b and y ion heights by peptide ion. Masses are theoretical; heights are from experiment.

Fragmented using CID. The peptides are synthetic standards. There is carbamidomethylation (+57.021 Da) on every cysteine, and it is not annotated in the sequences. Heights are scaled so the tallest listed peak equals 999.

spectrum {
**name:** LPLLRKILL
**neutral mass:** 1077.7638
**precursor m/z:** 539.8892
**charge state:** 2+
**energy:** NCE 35
| MZ | RelativeIntensity | label |
| ----- | ----- | ----- |
| 211.144 | 50 | b(2) |
| 245.186 | 80 | y(2) |
| 324.228 | 40 | b(3) |
| 361.258 | 40 | b(6)++ |
| 417.800 | 559 | b(7)++ |
| 434.821 | 70 | y(7)++ |
| 437.312 | 10 | b(4) |
| 474.342 | 549 | b(8)++ |
| 483.347 | 999 | y(8)++ |
| 486.365 | 20 | y(4) |
| 593.413 | 20 | b(5) |
| 642.466 | 50 | y(5) |
| 721.508 | 80 | b(6) |
| 755.550 | 70 | y(6) |
| 834.592 | 190 | b(7) |
| 868.634 | 110 | y(7) |
| 947.676 | 20 | b(8) |
| 965.687 | 40 | y(8) |
}

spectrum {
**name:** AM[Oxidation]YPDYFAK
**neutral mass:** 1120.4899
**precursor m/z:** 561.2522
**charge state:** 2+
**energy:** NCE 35
| MZ | RelativeIntensity | label |
| ----- | ----- | ----- |
| 218.150 | 20 | y(2) |
| 219.080 | 270 | b(2) |
| 365.218 | 30 | y(3) |
| 382.143 | 260 | b(3) |
| 452.216 | 20 | y(7)++ |
| 525.734 | 90 | y(8)++ |
| 528.282 | 60 | y(4) |
| 594.223 | 30 | b(5) |
| 643.309 | 20 | y(5) |
| 740.361 | 809 | y(6) |
| 757.286 | 20 | b(6) |
| 903.425 | 999 | y(7) |
| 904.355 | 310 | b(7) |
| 975.392 | 40 | b(8) |
}

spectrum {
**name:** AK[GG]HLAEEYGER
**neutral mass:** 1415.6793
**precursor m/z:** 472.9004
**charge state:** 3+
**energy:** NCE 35
| MZ | RelativeIntensity | label |
| ----- | ----- | ----- |
| 157.595 | 10 | b(2)++ |
| 175.119 | 210 | y(1) |
| 226.124 | 20 | b(3)++ |
| 262.627 | 160 | y(4)++ |
| 282.666 | 60 | b(4)++ |
| 304.162 | 749 | y(2) |
| 314.182 | 90 | b(2) |
| 318.185 | 519 | b(5)++ |
| 327.148 | 20 | y(5)++ |
| 361.183 | 769 | y(3) |
| 382.706 | 500 | b(6)++ |
| 391.669 | 30 | y(6)++ |
| 427.188 | 70 | y(7)++ |
| 447.227 | 999 | b(7)++ |
| 451.241 | 190 | b(3) |
| 483.730 | 40 | y(8)++ |
| 524.246 | 799 | y(4) |
| 528.759 | 569 | b(8)++ |
| 552.259 | 200 | y(9)++ |
| 557.270 | 50 | b(9)++ |
| 564.325 | 130 | b(4) |
| 621.791 | 150 | b(10)++ |
| 635.362 | 310 | b(5) |
| 653.289 | 549 | y(5) |
| 673.328 | 120 | y(10)++ |
| 764.405 | 140 | b(6) |
| 782.332 | 340 | y(6) |
| 853.369 | 80 | y(7) |
| 893.448 | 60 | b(7) |
}

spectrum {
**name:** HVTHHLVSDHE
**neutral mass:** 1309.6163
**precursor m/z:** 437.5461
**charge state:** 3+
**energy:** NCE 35
| MZ | RelativeIntensity | label |
| ----- | ----- | ----- |
| 148.060 | 20 | y(1) |
| 200.577 | 10 | y(3)++ |
| 237.135 | 190 | b(2) |
| 238.124 | 20 | b(4)++ |
| 285.119 | 90 | y(2) |
| 293.627 | 70 | y(5)++ |
| 306.654 | 949 | b(5)++ |
| 338.182 | 50 | b(3) |
| 350.169 | 60 | y(6)++ |
| 363.196 | 659 | b(6)++ |
| 400.146 | 80 | y(3) |
| 412.730 | 340 | b(7)++ |
| 418.698 | 999 | y(7)++ |
| 456.246 | 20 | b(8)++ |
| 475.241 | 330 | b(4) |
| 487.178 | 220 | y(4) |
| 513.759 | 410 | b(9)++ |
| 537.752 | 460 | y(9)++ |
| 582.289 | 220 | b(10)++ |
| 586.247 | 539 | y(5) |
| 587.286 | 480 | y(10)++ |
| 612.300 | 130 | b(5) |
| 699.331 | 370 | y(6) |
| 725.384 | 10 | b(6) |
| 836.390 | 30 | y(7) |
| 1026.512 | 10 | b(9) |
}

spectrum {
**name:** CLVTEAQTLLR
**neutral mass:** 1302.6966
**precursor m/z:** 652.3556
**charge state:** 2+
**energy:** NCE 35
| MZ | RelativeIntensity | label |
| ----- | ----- | ----- |
| 274.122 | 240 | b(2) |
| 288.203 | 120 | y(2) |
| 373.190 | 470 | b(3) |
| 401.287 | 80 | y(3) |
| 466.264 | 10 | y(8)++ |
| 474.238 | 80 | b(4) |
| 502.335 | 180 | y(4) |
| 515.798 | 20 | y(9)++ |
| 572.340 | 10 | y(10)++ |
| 603.281 | 100 | b(5) |
| 630.393 | 240 | y(5) |
| 674.318 | 50 | b(6) |
| 701.430 | 370 | y(6) |
| 802.376 | 70 | b(7) |
| 830.473 | 270 | y(7) |
| 903.424 | 50 | b(8) |
| 931.521 | 999 | y(8) |
| 1016.508 | 70 | b(9) |
| 1030.589 | 569 | y(9) |
| 1129.592 | 60 | b(10) |
}

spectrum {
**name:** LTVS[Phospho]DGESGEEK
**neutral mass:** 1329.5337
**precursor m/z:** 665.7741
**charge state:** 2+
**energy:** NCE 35
| MZ | RelativeIntensity | label |
| ----- | ----- | ----- |
| 215.139 | 220 | b(2) |
| 276.155 | 290 | y(2) |
| 314.207 | 100 | b(3) |
| 339.651 | 70 | y(6)++ |
| 368.161 | 30 | y(7)++ |
| 405.198 | 120 | y(3) |
| 425.675 | 80 | y(8)++ |
| 462.219 | 300 | y(4) |
| 481.206 | 220 | b(4) |
| 549.251 | 999 | y(5) |
| 558.708 | 869 | y(10)++ |
| 596.233 | 430 | b(5) |
| 609.232 | 480 | y(11)++ |
| 653.254 | 40 | b(6) |
| 678.294 | 150 | y(6) |
| 735.316 | 809 | y(7) |
| 782.297 | 130 | b(7) |
| 850.342 | 599 | y(8) |
| 869.329 | 70 | b(8) |
| 926.350 | 70 | b(9) |
| 1017.341 | 989 | y(9) |
| 1055.393 | 110 | b(10) |
| 1116.409 | 440 | y(10) |
| 1184.435 | 240 | b(11) |
| 1217.457 | 50 | y(11) |
}

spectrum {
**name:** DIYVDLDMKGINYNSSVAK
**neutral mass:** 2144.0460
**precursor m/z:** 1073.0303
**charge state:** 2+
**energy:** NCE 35
| MZ | RelativeIntensity | label |
| ----- | ----- | ----- |
| 317.218 | 10 | y(3) |
| 392.182 | 150 | b(3) |
| 404.250 | 50 | y(4) |
| 491.250 | 190 | b(4) |
| 575.776 | 10 | b(10)++ |
| 605.325 | 110 | y(6) |
| 606.277 | 250 | b(5) |
| 632.318 | 10 | b(11)++ |
| 656.340 | 60 | y(12)++ |
| 713.853 | 20 | y(13)++ |
| 719.361 | 150 | b(6) |
| 768.389 | 120 | y(7) |
| 770.395 | 240 | y(14)++ |
| 827.909 | 150 | y(15)++ |
| 834.388 | 200 | b(7) |
| 871.409 | 50 | b(15)++ |
| 877.443 | 170 | y(16)++ |
| 882.432 | 470 | y(8) |
| 958.975 | 350 | y(17)++ |
| 964.459 | 30 | b(17)++ |
| 965.428 | 170 | b(8) |
| 995.516 | 140 | y(9) |
| 999.977 | 30 | b(18)++ |
| 1015.517 | 300 | y(18)++ |
| 1052.537 | 999 | y(10) |
| 1093.523 | 20 | b(9) |
| 1150.545 | 100 | b(10) |
| 1180.632 | 310 | y(11) |
| 1263.629 | 250 | b(11) |
| 1311.673 | 519 | y(12) |
| 1377.672 | 70 | b(12) |
| 1426.699 | 280 | y(13) |
| 1539.784 | 130 | y(14) |
| 1540.735 | 160 | b(13) |
| 1654.778 | 160 | b(14) |
| 1741.810 | 10 | b(15) |
| 1753.879 | 30 | y(16) |
| 1927.911 | 40 | b(17) |
| 1998.948 | 20 | b(18) |
}

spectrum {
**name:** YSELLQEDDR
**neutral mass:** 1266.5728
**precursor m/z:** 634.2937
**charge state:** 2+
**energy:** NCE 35
| MZ | RelativeIntensity | label |
| ----- | ----- | ----- |
| 251.103 | 100 | b(2) |
| 290.146 | 160 | y(2) |
| 331.641 | 10 | y(5)++ |
| 380.145 | 180 | b(3) |
| 388.183 | 20 | y(6)++ |
| 405.173 | 150 | y(3) |
| 444.725 | 20 | y(7)++ |
| 493.229 | 270 | b(4) |
| 509.246 | 70 | y(8)++ |
| 534.215 | 450 | y(4) |
| 552.762 | 50 | y(9)++ |
| 606.313 | 340 | b(5) |
| 662.274 | 999 | y(5) |
| 734.372 | 130 | b(6) |
| 775.358 | 859 | y(6) |
| 863.415 | 60 | b(7) |
| 888.442 | 370 | y(7) |
| 978.441 | 130 | b(8) |
| 1017.485 | 260 | y(8) |
| 1093.468 | 40 | b(9) |
| 1104.517 | 80 | y(9) |
}

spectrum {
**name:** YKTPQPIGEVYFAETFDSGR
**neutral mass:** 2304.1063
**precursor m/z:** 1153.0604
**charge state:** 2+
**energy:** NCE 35
| MZ | RelativeIntensity | label |
| ----- | ----- | ----- |
| 393.213 | 59 | b(3) |
| 434.199 | 48 | y(4) |
| 490.266 | 12 | b(4) |
| 557.301 | 24 | b(10)++ |
| 581.268 | 71 | y(5) |
| 618.325 | 83 | b(5) |
| 638.832 | 12 | b(11)++ |
| 682.315 | 262 | y(6) |
| 710.823 | 12 | y(12)++ |
| 712.366 | 48 | b(12)++ |
| 739.333 | 12 | y(13)++ |
| 795.875 | 36 | y(14)++ |
| 811.358 | 226 | y(7) |
| 812.406 | 107 | b(14)++ |
| 828.461 | 36 | b(7) |
| 844.402 | 440 | y(15)++ |
| 882.395 | 321 | y(8) |
| 885.483 | 71 | b(8) |
| 908.431 | 48 | y(16)++ |
| 956.957 | 987 | y(17)++ |
| 993.978 | 36 | b(17)++ |
| 1007.481 | 892 | y(18)++ |
| 1014.525 | 131 | b(9) |
| 1029.464 | 333 | y(9) |
| 1071.529 | 166 | y(19)++ |
| 1113.594 | 214 | b(10) |
| 1192.527 | 440 | y(10) |
| 1276.657 | 59 | b(11) |
| 1291.595 | 309 | y(11) |
| 1420.638 | 131 | y(12) |
| 1423.726 | 83 | b(12) |
| 1477.659 | 523 | y(13) |
| 1494.763 | 83 | b(13) |
| 1590.743 | 71 | y(14) |
| 1623.805 | 119 | b(14) |
| 1687.796 | 999 | y(15) |
| 1724.853 | 36 | b(15) |
| 1815.855 | 36 | y(16) |
| 1871.921 | 24 | b(16) |
| 1912.908 | 250 | y(17) |
| 1986.948 | 166 | b(17) |
}

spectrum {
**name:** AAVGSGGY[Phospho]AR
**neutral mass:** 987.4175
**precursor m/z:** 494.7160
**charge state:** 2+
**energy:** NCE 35
| MZ | RelativeIntensity | label |
| ----- | ----- | ----- |
| 143.081 | 10 | b(2) |
| 175.119 | 20 | y(1) |
| 242.150 | 130 | b(3) |
| 246.156 | 40 | y(2) |
| 299.171 | 80 | b(4) |
| 345.634 | 20 | y(6)++ |
| 374.145 | 40 | y(7)++ |
| 386.203 | 140 | b(5) |
| 423.679 | 999 | y(8)++ |
| 443.225 | 80 | b(6) |
| 459.197 | 90 | y(9)++ |
| 489.186 | 60 | y(3) |
| 546.207 | 170 | y(4) |
| 603.229 | 410 | y(5) |
| 690.261 | 240 | y(6) |
| 743.276 | 20 | b(8) |
| 747.282 | 619 | y(7) |
| 814.313 | 30 | b(9) |
| 846.351 | 50 | y(8) |
}

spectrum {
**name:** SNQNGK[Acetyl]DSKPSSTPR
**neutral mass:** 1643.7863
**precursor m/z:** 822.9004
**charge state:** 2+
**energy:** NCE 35
| MZ | RelativeIntensity | label |
| ----- | ----- | ----- |
| 272.172 | 30 | y(2) |
| 373.219 | 30 | y(3) |
| 430.235 | 10 | y(8)++ |
| 437.188 | 10 | b(8)++ |
| 444.184 | 30 | b(4) |
| 460.251 | 20 | y(4) |
| 547.283 | 50 | y(5) |
| 572.801 | 50 | y(10)++ |
| 601.312 | 50 | y(11)++ |
| 636.794 | 90 | b(12)++ |
| 644.336 | 999 | y(6) |
| 658.334 | 70 | y(12)++ |
| 671.311 | 60 | b(6) |
| 687.318 | 20 | b(13)++ |
| 722.363 | 80 | y(13)++ |
| 772.431 | 70 | y(7) |
| 779.384 | 10 | y(14)++ |
| 786.338 | 210 | b(7) |
| 859.463 | 649 | y(8) |
| 873.370 | 40 | b(8) |
| 974.490 | 190 | y(9) |
| 1001.465 | 80 | b(9) |
| 1098.517 | 10 | b(10) |
| 1144.596 | 40 | y(10) |
| 1185.549 | 20 | b(11) |
| 1201.617 | 90 | y(11) |
| 1272.582 | 10 | b(12) |
| 1315.660 | 40 | y(12) |
| 1373.629 | 40 | b(13) |
| 1470.682 | 10 | b(14) |
}

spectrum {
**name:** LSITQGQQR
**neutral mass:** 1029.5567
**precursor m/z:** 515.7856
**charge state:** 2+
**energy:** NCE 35
| MZ | RelativeIntensity | label |
| ----- | ----- | ----- |
| 175.119 | 50 | y(1) |
| 201.123 | 100 | b(2) |
| 303.178 | 150 | y(2) |
| 308.662 | 30 | y(5)++ |
| 314.207 | 30 | b(3) |
| 359.186 | 100 | y(6)++ |
| 415.255 | 150 | b(4) |
| 415.728 | 739 | y(7)++ |
| 431.236 | 100 | y(3) |
| 459.244 | 150 | y(8)++ |
| 488.258 | 749 | y(4) |
| 543.314 | 140 | b(5) |
| 600.335 | 30 | b(6) |
| 616.316 | 519 | y(5) |
| 717.364 | 999 | y(6) |
| 728.394 | 50 | b(7) |
| 830.448 | 240 | y(7) |
| 856.452 | 70 | b(8) |
| 917.480 | 60 | y(8) |
}

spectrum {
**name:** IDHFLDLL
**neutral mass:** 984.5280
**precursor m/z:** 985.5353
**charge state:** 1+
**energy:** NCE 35
| MZ | RelativeIntensity | label |
| ----- | ----- | ----- |
| 366.177 | 20 | b(3) |
| 513.246 | 110 | b(4) |
| 620.365 | 20 | y(5) |
| 626.330 | 140 | b(5) |
| 741.357 | 330 | b(6) |
| 757.424 | 140 | y(6) |
| 854.441 | 999 | b(7) |
| 872.451 | 30 | y(7) |
}

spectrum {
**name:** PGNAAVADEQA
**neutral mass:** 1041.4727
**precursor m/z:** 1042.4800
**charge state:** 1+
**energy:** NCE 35
| MZ | RelativeIntensity | label |
| ----- | ----- | ----- |
| 340.162 | 70 | b(4) |
| 411.199 | 200 | b(5) |
| 462.183 | 40 | y(4) |
| 510.267 | 460 | b(6) |
| 533.220 | 20 | y(5) |
| 581.304 | 230 | b(7) |
| 632.289 | 130 | y(6) |
| 696.331 | 999 | b(8) |
| 703.326 | 70 | y(7) |
| 774.363 | 30 | y(8) |
| 825.374 | 400 | b(9) |
| 888.406 | 80 | y(9) |
| 945.427 | 30 | y(10) |
| 953.432 | 659 | b(10) |
}